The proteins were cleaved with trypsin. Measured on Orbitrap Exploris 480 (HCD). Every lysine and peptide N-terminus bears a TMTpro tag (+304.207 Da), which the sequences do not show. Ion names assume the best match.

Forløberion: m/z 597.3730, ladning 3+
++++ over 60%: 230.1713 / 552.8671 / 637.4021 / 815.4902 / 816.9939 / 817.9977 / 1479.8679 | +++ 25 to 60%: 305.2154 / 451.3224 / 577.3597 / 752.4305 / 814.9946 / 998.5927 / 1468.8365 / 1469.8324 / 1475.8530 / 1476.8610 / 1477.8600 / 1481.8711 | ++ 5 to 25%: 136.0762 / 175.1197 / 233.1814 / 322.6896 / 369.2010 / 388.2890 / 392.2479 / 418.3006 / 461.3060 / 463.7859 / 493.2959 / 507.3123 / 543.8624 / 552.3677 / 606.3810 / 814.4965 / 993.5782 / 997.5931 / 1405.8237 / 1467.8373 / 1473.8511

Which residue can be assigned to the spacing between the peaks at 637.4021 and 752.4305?
They sit 115.0284 apart, and that matches aspartate (D) (residue mass 115.0269).

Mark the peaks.
305.2154: tag ion
392.2479: b1
451.3224: y1
493.2959: b2
577.3597: b5 2+
606.3810: b3
637.4021: y2
752.4305: y3

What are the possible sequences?
STLKDWK, 99%

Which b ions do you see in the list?
b1, b2, b3 and b5.